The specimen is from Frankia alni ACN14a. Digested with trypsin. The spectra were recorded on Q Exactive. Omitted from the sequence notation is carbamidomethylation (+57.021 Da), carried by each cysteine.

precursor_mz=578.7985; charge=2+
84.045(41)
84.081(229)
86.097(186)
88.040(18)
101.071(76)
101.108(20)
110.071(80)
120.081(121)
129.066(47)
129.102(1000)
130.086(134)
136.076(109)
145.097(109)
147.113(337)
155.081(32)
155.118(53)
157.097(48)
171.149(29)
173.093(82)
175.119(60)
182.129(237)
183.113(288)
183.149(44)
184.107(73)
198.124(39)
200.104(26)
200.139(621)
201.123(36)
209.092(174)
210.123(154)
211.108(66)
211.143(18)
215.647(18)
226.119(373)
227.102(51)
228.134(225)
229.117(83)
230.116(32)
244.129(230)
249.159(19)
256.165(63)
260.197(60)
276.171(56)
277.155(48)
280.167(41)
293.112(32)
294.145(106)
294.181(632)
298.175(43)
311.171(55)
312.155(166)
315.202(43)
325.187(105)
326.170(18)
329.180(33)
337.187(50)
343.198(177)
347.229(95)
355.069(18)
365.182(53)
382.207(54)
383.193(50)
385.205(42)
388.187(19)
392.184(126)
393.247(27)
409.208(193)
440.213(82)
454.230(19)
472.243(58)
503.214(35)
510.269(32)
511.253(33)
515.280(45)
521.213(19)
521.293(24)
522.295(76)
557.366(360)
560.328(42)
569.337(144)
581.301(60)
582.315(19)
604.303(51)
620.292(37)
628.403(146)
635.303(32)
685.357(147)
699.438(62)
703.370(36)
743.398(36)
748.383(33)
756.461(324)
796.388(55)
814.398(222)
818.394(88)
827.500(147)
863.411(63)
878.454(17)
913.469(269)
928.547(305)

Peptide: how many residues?
It has 9 residues.

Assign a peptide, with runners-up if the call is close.
DKVEYIDFK, 99%

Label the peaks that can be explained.
ion	m/z
y1-H2O	129.10
y2	294.18
b2-H2O	226.12
y1	147.11
y7	913.47
b2	244.13
immonium K-NH3	84.08
y6	814.40
y3	409.21
immonium L/I	86.10
b3	343.20
y5	685.36
y1-NH3	130.09
y3-NH3	392.18
immonium F	120.08
immonium Y	136.08
b3-H2O	325.19
y4	522.30
b7	863.41
b4	472.24
y2-H2O	276.17
y6-H2O	796.39
b2-NH3	227.10
y2-NH3	277.16
a3	315.20
immonium E-H2O	84.05
b6	748.38
b5	635.30
immonium K	101.11
b4-H2O	454.23
a1	88.04
b3-NH3	326.17
Looks chimeric with: QVTAGAAPLSLK [z=2] - b2 228.13, y2 260.20, b3 329.18, y3 347.23, y5 557.37, y6 628.40, y7 699.44, y8 756.46, y9 827.50, y10 928.55